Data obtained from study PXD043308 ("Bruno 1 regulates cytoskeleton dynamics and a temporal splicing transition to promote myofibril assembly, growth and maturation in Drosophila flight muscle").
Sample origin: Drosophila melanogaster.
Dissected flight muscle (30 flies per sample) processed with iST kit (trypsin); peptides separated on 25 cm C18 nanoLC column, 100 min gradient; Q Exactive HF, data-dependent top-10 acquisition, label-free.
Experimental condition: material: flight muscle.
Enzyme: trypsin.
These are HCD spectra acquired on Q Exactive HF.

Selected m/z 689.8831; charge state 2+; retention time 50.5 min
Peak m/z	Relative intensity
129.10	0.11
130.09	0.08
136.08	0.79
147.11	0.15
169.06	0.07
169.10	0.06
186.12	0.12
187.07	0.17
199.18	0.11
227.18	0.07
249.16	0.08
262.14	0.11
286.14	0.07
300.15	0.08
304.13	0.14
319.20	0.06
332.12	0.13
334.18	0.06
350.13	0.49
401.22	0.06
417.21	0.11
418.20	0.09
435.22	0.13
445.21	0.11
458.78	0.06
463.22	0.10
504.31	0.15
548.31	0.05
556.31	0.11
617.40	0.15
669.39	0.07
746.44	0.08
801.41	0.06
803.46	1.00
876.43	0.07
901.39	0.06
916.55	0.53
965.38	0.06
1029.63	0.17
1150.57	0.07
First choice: EGYLLGEIK[Carbamidomethyl]ATK
Assignment confidence: fairly high
Modified residues: carbamidomethylation on K9 | Elemental formula: C62H103N15O20 | Error: +0.9 ppm | Share of listed intensity explained: 78% | Bond coverage: 9 of 11 | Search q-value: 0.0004 | Order not fixed by the main ion series: E1-G2, A10-T11
Peak labels: y1 (147.11), y3 (319.20), y4 (504.31), y5 (617.40), y6 (746.44), y7 (803.46), y8 (916.55), y8^2 (458.78), y9 (1029.63), b2 (187.07), b3 (350.13), b4 (463.22), y1-18 (129.10), y1-17 (130.09), b2-18 (169.06), b3-18 (332.12), b4-18 (445.21), a4 (435.22), internal-LL-28 (199.18), internal-LL (227.18), internal-LGE (300.15), internal-GYL (334.18), imm(Y) (136.08)